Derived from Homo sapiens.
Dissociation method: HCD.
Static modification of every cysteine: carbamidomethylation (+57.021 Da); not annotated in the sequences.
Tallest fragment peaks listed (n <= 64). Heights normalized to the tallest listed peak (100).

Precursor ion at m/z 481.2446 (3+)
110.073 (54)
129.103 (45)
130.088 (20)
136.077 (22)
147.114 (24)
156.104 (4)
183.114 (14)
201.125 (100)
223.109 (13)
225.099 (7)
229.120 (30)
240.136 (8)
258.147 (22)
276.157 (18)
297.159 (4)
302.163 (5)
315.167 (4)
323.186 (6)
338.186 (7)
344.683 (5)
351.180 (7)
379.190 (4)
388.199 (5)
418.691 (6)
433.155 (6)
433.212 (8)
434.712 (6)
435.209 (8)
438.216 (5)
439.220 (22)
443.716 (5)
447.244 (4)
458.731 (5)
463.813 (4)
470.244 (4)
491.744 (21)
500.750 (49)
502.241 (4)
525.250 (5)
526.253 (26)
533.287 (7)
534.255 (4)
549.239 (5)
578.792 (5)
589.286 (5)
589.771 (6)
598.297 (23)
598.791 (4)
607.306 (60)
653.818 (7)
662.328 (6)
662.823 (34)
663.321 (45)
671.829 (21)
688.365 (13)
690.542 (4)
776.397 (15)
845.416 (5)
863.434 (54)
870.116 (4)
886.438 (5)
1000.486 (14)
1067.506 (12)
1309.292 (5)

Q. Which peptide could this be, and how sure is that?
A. VEGGVHSLHSYEK
Probability: 0.99

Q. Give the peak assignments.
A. 110.07: imm H | 129.10: y1-H2O | 130.09: y1-NH3 | 136.08: imm Y | 147.11: y1 | 201.13: a2 | 225.10: internal-HS | 229.12: b2 | 258.15: a3 | 276.16: y2 | 338.19: internal-HSL | 351.18: internal-GGVH | 439.22: y3 | 458.73: b9²⁺ | 491.74: y8-H2O²⁺ | 500.75: y8²⁺ | 526.25: y4 | 578.79: y10²⁺ | 598.30: y11-H2O²⁺ | 598.79: y11-NH3²⁺ | 607.31: y11²⁺ | 662.82: y12-H2O²⁺ | 663.32: y5 | 671.83: y12²⁺ | 776.40: y6 | 845.42: y7-H2O | 863.43: y7 | 1000.49: y8

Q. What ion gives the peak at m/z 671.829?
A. m/z 671.829 is due to y12²⁺, that is, the last 12 residues (EGGVHSLHSYEK), charge 2+.